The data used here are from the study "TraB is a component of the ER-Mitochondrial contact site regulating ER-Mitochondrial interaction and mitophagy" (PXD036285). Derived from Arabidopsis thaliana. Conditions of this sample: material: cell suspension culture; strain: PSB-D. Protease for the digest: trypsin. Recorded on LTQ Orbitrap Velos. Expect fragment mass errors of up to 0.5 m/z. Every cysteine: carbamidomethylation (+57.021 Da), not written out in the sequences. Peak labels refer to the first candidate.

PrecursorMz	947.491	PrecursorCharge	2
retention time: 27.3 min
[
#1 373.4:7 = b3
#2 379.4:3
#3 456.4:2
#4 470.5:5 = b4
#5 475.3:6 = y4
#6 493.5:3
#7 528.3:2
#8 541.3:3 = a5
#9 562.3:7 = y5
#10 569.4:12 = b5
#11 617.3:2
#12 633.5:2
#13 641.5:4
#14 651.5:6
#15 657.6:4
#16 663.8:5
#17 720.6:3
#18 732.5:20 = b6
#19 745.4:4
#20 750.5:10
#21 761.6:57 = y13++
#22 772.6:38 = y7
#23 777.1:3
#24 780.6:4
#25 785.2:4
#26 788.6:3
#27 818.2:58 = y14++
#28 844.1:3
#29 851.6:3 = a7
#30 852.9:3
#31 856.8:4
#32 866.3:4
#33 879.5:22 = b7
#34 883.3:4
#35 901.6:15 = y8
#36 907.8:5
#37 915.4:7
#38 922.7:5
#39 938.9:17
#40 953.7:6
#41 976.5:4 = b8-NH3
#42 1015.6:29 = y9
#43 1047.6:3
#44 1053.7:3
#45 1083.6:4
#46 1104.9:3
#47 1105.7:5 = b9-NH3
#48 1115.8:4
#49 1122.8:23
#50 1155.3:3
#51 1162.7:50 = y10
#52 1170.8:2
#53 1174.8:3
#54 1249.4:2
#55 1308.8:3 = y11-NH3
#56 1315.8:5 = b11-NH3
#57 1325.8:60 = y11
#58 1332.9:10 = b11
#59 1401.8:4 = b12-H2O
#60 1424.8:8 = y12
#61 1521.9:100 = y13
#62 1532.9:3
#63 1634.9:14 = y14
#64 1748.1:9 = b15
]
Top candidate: VCLPVYFNEPLSSLQK
Certainty: 0.80
Also possible: VCLPVYFNEPISSLQK (0.20)
Neutral mass: 1892.967 Da